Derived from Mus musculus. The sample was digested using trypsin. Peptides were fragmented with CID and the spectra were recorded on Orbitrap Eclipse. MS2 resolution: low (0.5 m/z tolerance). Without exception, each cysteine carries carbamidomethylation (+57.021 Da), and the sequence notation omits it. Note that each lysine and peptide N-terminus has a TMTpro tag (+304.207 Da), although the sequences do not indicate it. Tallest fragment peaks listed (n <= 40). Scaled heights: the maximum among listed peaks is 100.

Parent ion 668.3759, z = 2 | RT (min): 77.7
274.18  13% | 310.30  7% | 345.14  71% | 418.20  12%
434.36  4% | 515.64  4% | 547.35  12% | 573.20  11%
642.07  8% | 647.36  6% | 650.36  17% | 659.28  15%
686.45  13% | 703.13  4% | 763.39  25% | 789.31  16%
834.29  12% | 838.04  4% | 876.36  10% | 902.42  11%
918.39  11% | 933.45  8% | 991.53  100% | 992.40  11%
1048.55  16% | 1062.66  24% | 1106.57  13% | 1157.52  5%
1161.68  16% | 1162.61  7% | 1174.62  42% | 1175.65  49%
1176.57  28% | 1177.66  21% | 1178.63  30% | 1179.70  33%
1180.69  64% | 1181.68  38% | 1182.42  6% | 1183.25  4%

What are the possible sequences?
LESELDGLR
How sure: confident

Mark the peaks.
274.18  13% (?) | 310.30  7% (?) | 345.14  71% (y3) | 418.20  12% (b1)
434.36  4% (?) | 515.64  4% (?) | 547.35  12% (b2) | 573.20  11% (y5)
642.07  8% (?) | 647.36  6% (?) | 650.36  17% (?) | 659.28  15% (precursor-H2O 2+)
686.45  13% (?) | 703.13  4% (?) | 763.39  25% (b4) | 789.31  16% (y7)
834.29  12% (?) | 838.04  4% (?) | 876.36  10% (b5) | 902.42  11% (?)
918.39  11% (y8) | 933.45  8% (?) | 991.53  100% (b6) | 992.40  11% (b6 M+1)
1048.55  16% (b7) | 1062.66  24% (?) | 1106.57  13% (?) | 1157.52  5% (?)
1161.68  16% (b8) | 1162.61  7% (b8 M+1) | 1174.62  42% (?) | 1175.65  49% (?)
1176.57  28% (?) | 1177.66  21% (?) | 1178.63  30% (?) | 1179.70  33% (?)
1180.69  64% (?) | 1181.68  38% (?) | 1182.42  6% (?) | 1183.25  4% (?)

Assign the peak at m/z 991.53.
Ion b6 is the peak at m/z 991.53: the first 6 residues (LESELD), charge 1+.

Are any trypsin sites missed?
Count: 0.

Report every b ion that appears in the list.
b1, b2, b4, b5, b6, b7 and b8.

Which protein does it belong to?
3-hydroxyanthranilate 3,4-dioxygenase (Haao, Q78JT3), residues 109 to 117.